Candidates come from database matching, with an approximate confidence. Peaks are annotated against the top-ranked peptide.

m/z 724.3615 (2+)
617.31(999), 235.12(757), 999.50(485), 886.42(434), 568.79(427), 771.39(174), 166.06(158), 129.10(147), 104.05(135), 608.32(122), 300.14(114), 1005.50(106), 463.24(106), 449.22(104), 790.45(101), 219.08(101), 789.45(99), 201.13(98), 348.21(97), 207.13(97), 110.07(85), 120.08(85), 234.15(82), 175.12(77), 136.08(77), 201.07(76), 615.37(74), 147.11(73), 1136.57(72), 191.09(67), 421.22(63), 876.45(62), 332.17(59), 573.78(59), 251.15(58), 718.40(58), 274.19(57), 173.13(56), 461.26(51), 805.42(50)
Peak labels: 175.12 -> y1; 461.26 -> y4; 608.32 -> y5; 771.39 -> y6; 886.42 -> y7; 999.50 -> y8; 1136.57 -> y9; 568.79 -> y9²⁺; 617.31 -> y10²⁺; 449.22 -> b4; 421.22 -> a4; 207.13 -> internal-PH-CO; 235.12 -> internal-PH; 251.15 -> internal-HI; 348.21 -> internal-PHI; 463.24 -> internal-DPHI; 110.07 -> imm. H; 120.08 -> imm. F; 136.08 -> imm. Y
First choice: VDPHIDYFTANR (prob. 99%)
PTMs: none; Theoretical neutral mass: 1446.6892 Da; Mass error: +13.3 ppm; Bonds covered: 8 of 11; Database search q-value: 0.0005; Protein match: DNA-binding response regulator (BTBSAS_60094, A0A1D2KG87); Taxon: Brochothrix thermosphacta; Observed mass: 1446.708 Da; Residues the ladder does not order: V1-D2, T9-N11

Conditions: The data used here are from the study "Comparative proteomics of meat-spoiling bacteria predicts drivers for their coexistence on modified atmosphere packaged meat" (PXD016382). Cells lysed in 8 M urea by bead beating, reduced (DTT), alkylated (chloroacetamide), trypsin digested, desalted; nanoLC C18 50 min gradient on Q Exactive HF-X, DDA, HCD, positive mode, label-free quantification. Recorded for this sample: material: bacterial cells; medium: meat simulation medium; time: exponential growth phase. Digestion was done with trypsin. Instrument = Q Exactive HF-X; fragmentation = HCD.